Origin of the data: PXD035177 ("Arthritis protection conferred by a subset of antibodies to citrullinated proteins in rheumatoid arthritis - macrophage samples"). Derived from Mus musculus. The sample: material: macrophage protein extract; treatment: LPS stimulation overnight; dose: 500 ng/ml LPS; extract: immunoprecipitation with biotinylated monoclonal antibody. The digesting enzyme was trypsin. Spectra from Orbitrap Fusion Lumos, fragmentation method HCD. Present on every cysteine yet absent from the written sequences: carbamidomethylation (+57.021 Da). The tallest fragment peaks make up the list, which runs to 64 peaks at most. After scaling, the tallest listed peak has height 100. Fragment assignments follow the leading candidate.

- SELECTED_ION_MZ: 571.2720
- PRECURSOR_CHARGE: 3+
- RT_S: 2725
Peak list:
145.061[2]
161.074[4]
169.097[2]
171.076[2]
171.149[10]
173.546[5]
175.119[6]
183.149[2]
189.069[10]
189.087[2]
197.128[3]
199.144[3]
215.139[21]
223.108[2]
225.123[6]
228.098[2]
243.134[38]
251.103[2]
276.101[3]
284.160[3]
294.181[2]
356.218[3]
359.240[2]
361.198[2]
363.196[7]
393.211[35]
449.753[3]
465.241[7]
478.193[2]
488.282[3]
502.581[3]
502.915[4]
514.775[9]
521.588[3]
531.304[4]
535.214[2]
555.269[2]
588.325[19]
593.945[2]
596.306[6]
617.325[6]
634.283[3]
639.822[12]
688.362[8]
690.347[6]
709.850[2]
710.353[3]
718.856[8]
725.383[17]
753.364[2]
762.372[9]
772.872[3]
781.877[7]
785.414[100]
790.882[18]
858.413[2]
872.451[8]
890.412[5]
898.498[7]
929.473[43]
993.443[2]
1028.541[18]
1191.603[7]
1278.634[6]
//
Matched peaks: 175.119 y1, 361.198 y2, 531.304 y4, 588.325 y5, 725.383 y6, 363.196 y6++, 872.451 y7, 929.473 y8, 465.241 y8++, 1028.541 y9, 514.775 y9++, 1191.603 y10, 596.306 y10++, 1278.634 y11, 639.822 y11++, 690.347 y12++, 718.856 y13++, 762.372 y14++, 790.882 y15++, 189.069 b2, 276.101 b3, 709.850 y13-H2O++, 753.364 y14-H2O++, 781.877 y15-H2O++, 161.074 a2, 145.061 int. GS, 171.076 int. TS-H2O, 189.087 int. TS, 223.108 int. SY-CO, 251.103 int. SY, 710.353 y13-H2O++ 13C
Proposed sequence: MGSGTSYVGFHGGLWR (prob. 0.99)
Monoisotopic mass: 1710.7937 Da | Share of listed intensity explained: 46% | Bonds covered: 14 of 15 | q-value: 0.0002 | Taxon: Mus musculus | Neutral mass: 1710.794 Da | Residues whose order the peaks leave open: G13-L14